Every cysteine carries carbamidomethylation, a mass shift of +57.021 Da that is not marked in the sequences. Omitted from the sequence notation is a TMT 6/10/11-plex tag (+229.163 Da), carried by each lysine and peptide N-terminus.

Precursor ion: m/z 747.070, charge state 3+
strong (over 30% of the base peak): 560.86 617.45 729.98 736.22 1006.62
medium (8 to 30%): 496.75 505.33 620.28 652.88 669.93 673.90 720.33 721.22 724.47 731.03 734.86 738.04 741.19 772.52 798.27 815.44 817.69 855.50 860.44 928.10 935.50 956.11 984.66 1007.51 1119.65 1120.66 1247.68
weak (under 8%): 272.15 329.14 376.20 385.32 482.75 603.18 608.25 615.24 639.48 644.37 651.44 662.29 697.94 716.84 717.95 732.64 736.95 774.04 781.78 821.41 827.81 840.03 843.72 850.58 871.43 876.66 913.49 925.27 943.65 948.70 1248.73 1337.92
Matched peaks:
y2 +PR 272.15
y3 +L 385.32
y6 +CNL 772.52
y7 +Y 935.50
y8 +A 1006.62
y9 +I 1119.65
y10 +Q 1247.68
y12^2 +GH 721.22
y17^2 956.11
b1 +V 329.14
b5 651.44
b7 +FG 855.50
b8^2 +H 496.75
b10^2 +QI 617.45
b11^2 +A 652.88
b12^2 +Y 734.86
b14^2 +CN 871.43
b15^2 +L 928.10
b16^2 +L 984.66
precursor-H2O^3 741.19
y8 M+1 1007.51
y10 M+1 1248.73
Sequence: VPGPAFGHQIAYCNLLPR, 0.99
Modified residues: only the fixed ones | Elemental formula: C100[13C]4H160N27[15N]O25S | Calculated mass: 2238.1935 Da | Cleavages seen: 12 of 17 | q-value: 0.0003 | Source protein: Plexin-D1 (PLXND1, Q9Y4D7) | Residues: 649-666 | Residues the ladder does not order: P2-A5, C13-N14, P17-R18

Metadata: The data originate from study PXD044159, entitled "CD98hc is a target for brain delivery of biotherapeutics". Sample origin: Homo sapiens. Digestion enzyme: trypsin. Data were collected with CID fragmentation on Orbitrap Fusion. Expect fragment mass errors of up to 0.5 m/z.